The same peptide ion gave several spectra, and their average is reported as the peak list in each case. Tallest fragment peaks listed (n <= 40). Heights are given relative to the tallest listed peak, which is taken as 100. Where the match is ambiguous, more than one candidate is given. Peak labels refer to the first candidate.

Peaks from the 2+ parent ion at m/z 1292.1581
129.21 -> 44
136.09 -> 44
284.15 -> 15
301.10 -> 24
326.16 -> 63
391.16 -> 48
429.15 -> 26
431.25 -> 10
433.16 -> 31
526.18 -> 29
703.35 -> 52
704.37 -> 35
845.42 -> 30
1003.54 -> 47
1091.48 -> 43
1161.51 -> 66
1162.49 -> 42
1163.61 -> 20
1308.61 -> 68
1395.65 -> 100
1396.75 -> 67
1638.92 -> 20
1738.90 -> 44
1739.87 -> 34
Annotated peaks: 391.16 = y3 +TDR, 703.35 = y7, 1003.54 = y10 +GGW, 1161.51 = y12 +AS, 1308.61 = y13 +F, 1395.65 = y14 +S, 1738.90 = y17 +TEL, 326.16 = b3 +LVL, 845.42 = b8, 1162.49 = y12 M+1, 1396.75 = y14 M+1, 1739.87 = y17 M+1
Proposed sequence: LVLFGDSITELSFASGGWGAALTDR
How sure: 0.90
Other possibilities: none
PTMs: none
Elemental formula: C117H179N29O37
Order taken from the database: L1-L3, F4-I8, T9-L11, A14-S15, G16-W18, G19-L22, T23-R25

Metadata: The sample material stems from Zea mays. Fragmentation by HCD. The fragment scans are low resolution (about ±0.5 m/z).